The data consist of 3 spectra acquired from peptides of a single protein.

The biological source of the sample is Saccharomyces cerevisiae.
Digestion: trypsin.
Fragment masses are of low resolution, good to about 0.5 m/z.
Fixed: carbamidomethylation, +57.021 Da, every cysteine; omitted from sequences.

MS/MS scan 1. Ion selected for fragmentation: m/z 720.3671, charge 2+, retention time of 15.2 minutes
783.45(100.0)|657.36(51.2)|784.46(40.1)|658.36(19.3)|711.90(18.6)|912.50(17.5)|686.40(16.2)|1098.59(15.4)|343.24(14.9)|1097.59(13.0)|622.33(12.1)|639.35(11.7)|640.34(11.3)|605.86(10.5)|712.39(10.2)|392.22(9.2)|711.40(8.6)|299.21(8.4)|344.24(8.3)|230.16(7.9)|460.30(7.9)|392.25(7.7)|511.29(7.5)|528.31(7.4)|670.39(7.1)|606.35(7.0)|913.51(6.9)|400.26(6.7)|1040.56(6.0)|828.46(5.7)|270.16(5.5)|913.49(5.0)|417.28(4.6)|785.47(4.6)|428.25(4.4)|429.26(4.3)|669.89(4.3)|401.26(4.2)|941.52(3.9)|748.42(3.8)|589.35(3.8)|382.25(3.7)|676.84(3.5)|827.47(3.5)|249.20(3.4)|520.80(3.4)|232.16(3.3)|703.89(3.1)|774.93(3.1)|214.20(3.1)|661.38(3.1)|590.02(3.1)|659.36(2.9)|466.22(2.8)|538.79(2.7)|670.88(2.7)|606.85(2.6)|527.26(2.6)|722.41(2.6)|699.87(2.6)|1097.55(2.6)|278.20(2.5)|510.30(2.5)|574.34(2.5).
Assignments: 460.30 [y3 +WVR]; 589.35 [y4 +E]; 686.40 [y5 +P]; 783.45 [y6 +P]; 392.22 [y6++]; 912.50 [y7 +E]; 1040.56 [y8 +Q]; 520.80 [y8++]; 1097.59 [y9 +G]; 605.86 [y10++ +L]; 669.89 [y11++ +Q]; 230.16 [b2 +TQ]; 343.24 [b3 +L]; 400.26 [b4 +G]; 528.31 [b5 +Q]; 657.36 [b6 +E]; 382.25 [b4-H2O]; 510.30 [b5-H2O]; 511.29 [b5-NH3]; 639.35 [b6-H2O]; 711.40 [precursor-H2O++]; 658.36 [b6 13C]; 784.46 [y6 13C]; 913.49 [y7 13C]
Suggested sequence: TQLGQEPPEWVR
Probability: 99%

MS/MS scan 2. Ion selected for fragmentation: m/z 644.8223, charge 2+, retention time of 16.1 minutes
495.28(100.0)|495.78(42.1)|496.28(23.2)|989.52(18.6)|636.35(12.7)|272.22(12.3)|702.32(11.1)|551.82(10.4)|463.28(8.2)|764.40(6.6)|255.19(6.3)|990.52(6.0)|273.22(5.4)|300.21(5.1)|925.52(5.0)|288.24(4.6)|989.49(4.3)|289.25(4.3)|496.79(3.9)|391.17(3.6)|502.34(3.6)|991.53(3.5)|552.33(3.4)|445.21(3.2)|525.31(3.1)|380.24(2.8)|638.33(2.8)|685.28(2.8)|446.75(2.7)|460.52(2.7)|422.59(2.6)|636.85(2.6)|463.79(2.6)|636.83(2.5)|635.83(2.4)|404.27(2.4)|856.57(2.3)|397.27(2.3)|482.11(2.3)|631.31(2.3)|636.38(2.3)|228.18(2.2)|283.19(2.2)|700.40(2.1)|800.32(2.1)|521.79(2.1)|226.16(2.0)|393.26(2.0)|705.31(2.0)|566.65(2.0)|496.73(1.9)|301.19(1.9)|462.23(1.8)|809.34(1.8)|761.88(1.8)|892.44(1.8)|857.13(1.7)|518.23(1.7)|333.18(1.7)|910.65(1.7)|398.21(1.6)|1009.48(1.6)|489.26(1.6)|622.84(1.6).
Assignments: 288.24 [y2 +IR]; 502.34 [y4 +VD]; 764.40 [y6 +M(+15.99)D]; 446.75 [y7++ +Q]; 989.52 [y8 +P]; 495.28 [y8++]; 551.82 [y9++ +L]; 300.21 [b2 +WL]; 397.27 [b3 +P]; 525.31 [b4 +Q]; 272.22 [a2]; 635.83 [precursor-H2O++]; 990.52 [y8 13C]
Suggested sequence: WLPQM(+15.99)DVDIR
Probability: 99%

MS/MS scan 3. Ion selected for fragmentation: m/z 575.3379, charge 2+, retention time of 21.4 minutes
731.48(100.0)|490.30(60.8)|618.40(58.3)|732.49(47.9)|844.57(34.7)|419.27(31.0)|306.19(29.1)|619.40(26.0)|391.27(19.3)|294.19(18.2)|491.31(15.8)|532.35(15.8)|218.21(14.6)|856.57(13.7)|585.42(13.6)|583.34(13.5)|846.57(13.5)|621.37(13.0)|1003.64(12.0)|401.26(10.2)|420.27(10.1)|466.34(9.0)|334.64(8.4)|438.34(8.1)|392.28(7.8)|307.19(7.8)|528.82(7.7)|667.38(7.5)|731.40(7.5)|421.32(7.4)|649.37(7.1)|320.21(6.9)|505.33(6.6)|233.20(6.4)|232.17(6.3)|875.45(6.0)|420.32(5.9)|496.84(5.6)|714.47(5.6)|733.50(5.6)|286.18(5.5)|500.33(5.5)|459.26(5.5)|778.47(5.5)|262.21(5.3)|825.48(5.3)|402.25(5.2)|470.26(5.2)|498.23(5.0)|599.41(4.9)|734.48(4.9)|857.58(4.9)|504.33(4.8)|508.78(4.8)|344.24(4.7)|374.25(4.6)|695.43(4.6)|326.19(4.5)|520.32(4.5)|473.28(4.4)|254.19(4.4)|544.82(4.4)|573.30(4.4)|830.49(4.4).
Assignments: 294.19 [y2 +FQ]; 490.30 [y4 +PV]; 618.40 [y5 +K]; 731.48 [y6 +L]; 844.57 [y7 +I]; 306.19 [b3 +TGF]; 419.27 [b4 +I]; 532.35 [b5 +L]; 856.57 [b8 +KPV]; 1003.64 [b9 +F]; 473.28 [y4-NH3]; 714.47 [y6-NH3]; 401.26 [b4-H2O]; 391.27 [a4]; 504.33 [a5]; 420.27 [b4 13C]; 491.31 [y4 13C]; 619.40 [y5 13C]; 732.49 [y6 13C]; 857.58 [b8 13C]
Suggested sequence: TGFILKPVFQ
Probability: 99%

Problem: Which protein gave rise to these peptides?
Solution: Vacuolar transporter chaperone complex subunit 4 (VTC4, P47075).

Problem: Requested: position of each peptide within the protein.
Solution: TGFILKPVFQ (138-147), TQLGQEPPEWVR (431-442), WLPQMDVDIR (477-486).

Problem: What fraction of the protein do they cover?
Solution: They cover 4% of the protein, 32 of its 721 residues.